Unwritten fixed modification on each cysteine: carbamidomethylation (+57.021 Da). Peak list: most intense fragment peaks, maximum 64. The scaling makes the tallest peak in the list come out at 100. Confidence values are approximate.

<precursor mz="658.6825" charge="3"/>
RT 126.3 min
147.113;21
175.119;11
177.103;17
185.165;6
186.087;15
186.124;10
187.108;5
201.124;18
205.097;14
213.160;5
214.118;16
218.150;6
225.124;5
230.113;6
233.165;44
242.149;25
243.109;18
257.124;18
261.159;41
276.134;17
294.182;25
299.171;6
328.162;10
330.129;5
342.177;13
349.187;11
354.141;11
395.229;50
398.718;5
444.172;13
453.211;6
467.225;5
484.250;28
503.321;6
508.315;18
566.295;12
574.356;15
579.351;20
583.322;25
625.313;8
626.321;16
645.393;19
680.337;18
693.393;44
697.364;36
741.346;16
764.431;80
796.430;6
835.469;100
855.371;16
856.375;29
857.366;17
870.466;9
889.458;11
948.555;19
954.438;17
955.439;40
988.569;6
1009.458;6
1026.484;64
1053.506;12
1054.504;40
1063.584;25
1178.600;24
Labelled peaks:
147.113: y1
186.087: internal QG
186.124: internal VN-CO
214.118: internal VN
225.124: b2-NH3
242.149: b2
243.109: internal QGG
257.124: internal AAN
294.182: y2
299.171: b3
328.162: internal AANA
330.129: internal VDD
342.177: internal QVN
395.229: y3
444.172: internal NVDD
467.225: b5-NH3
484.250: b5
508.315: y4
566.295: b6-NH3
579.351: y5
583.322: b6
680.337: b7-NH3
693.393: y6
697.364: b7
764.431: y7
796.430: b8
835.469: y8
948.555: y9
1009.458: b10-NH3
1026.484: b10
1063.584: y10
1178.600: y11
Sequence: LQGGQVNVDDLAANALTFK (0.99)
Formula: C86H140N24O29 | Mass error: +2.0 ppm | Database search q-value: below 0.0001 | Protein match: Alanine--tRNA ligase (alaS, P61698) | Protein positions: 780-798 | Taxon: Bdellovibrio bacteriovorus | Neutral mass: 1973.026 Da | Order not shown by the fragments: L1-Q2, G4-Q5

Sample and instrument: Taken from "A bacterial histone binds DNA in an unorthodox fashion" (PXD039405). Conditions of this sample: organism: Bdellovibrio bacteriovorus; material: cells; extract: whole cell extract; method: Q Exactive, HCD, 120 min gradient. The proteins were cleaved with trypsin. Fragmented using HCD.